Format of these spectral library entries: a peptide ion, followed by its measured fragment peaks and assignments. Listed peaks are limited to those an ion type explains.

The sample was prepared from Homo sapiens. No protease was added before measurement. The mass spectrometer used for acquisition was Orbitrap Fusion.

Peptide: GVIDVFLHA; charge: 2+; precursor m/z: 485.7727
86.0962/46 "Imm-L/I", 110.0714/18 "Imm-H", 120.0807/10 "Imm-F", 129.1025/38 "a2", 157.0974/17 "b2", 187.1078/3 "internal DV-CO",
201.1238/3 "internal ID-CO", 209.1035/5 "y2-H2O", 215.1032/4 "internal DV", 227.1142/28 "y2", 229.1185/9 "internal ID", 251.1507/3 "internal LH",
270.1818/7 "b3", 328.1872/4 "internal VID", 340.1985/6 "y3", 362.1719/5 "internal DVF", 385.2089/4 "b4", 398.2195/3 "internal FLH",
475.2564/2 "internal IDVF", 476.7672/2 "parent-H2O 2+", 586.3359/19 "y5", 683.3544/2 "y6-H2O", 701.3622/58 "y6", 814.4462/100 "y7",
881.4861/3 "b8", 970.5367/20 "parent"
How sure: 99%

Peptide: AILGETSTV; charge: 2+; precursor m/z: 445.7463
86.0962/100 "Imm-L/I", 100.0757/7 "y1-H2O", 118.0860/27 "y1", 157.1335/46 "a2", 185.1282/27 "b2", 201.1234/6 "y2-H2O",
219.1341/14 "y2", 298.2128/6 "b3", 407.2135/6 "y4", 484.2763/7 "b5", 654.3451/7 "b7-H2O", 706.3617/17 "y7",
755.3947/21 "b8-H2O", 773.4056/8 "b8"
How sure: 98%

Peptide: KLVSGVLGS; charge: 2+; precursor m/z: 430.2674
84.0808/34 "Imm-K-NH3", 86.0965/67 "Imm-L/I", 88.0394/5 "y1-H2O", 106.0497/48 "y1", 145.0610/48 "y2-H2O", 163.0715/46 "y2",
171.1129/6 "internal LG", 226.1192/10 "internal VSG-H2O", 242.1864/5 "b2", 244.1296/9 "internal VSG", 258.1450/12 "y3-H2O", 276.1558/11 "y3",
323.2445/6 "b3-H2O", 341.2551/13 "b3", 343.1978/6 "internal VSGV", 357.2138/7 "y4-H2O", 428.2873/6 "b4", 485.3087/12 "b5",
519.2777/5 "y6", 556.3829/13 "a6", 584.3771/84 "b6", 669.4672/8 "a7", 697.4602/100 "b7", 754.4816/54 "b8",
859.5255/30 "parent"
How sure: 99%

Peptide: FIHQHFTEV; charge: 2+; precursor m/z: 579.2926
86.0961/2 "Imm-L/I", 110.0711/2 "Imm-H", 120.0805/6 "Imm-F", 229.1186/2 "y2-H2O", 233.1651/2 "a2", 398.2191/1 "b3",
447.2255/1 "b7-H2O 2+", 663.3383/3 "b5", 810.4088/1 "b6", 897.4257/4 "y7", 1040.4961/6 "b8", 1157.5769/100 "parent"
How sure: 99%